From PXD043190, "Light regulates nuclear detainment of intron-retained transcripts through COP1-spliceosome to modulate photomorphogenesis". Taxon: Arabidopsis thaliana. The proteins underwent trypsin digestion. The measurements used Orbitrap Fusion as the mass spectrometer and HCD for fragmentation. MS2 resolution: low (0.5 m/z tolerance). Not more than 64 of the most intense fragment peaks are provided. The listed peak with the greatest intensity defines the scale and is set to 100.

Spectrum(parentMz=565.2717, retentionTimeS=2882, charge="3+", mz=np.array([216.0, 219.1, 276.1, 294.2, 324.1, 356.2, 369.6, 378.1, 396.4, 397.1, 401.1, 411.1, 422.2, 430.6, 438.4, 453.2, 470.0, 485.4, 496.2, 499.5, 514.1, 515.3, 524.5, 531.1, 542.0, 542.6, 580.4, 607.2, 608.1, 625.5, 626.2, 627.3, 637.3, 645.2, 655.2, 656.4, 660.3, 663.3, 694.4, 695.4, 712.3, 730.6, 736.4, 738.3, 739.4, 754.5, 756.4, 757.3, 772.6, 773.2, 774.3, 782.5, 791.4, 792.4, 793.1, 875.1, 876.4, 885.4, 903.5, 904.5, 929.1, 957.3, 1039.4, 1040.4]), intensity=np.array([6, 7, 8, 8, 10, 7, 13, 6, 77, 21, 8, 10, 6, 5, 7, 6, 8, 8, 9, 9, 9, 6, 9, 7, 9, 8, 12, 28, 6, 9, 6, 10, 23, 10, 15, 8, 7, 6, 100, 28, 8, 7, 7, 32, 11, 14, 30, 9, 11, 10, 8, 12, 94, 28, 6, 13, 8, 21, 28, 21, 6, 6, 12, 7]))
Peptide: MSGEHLTFPGGGTQFK [high, 99%]
Mods: none; Molecular formula: C75H112N20O23S; Explained intensity: 64%; Residues the ladder does not order: M1-S2, G12-T13, F15-K16
Peak labels: {"294.2": "y2", "422.2": "y3", "580.4": "y5", "694.4": "y7", "791.4": "y8", "396.4": "y8^2", "470.0": "y9^2", "1039.4": "y10", "645.2": "y12^2", "219.1": "b2", "276.1": "b3", "542.0": "b5", "655.2": "b6", "756.4": "b7", "903.5": "b8", "885.4": "b8-H2O", "627.3": "a6", "637.3": "y6 or b6-H2O", "738.3": "y14^2 or b7-H2O", "656.4": "b6+i", "695.4": "y7+i", "757.3": "b7+i", "792.4": "y8+i", "904.5": "b8+i", "1040.4": "y10+i"}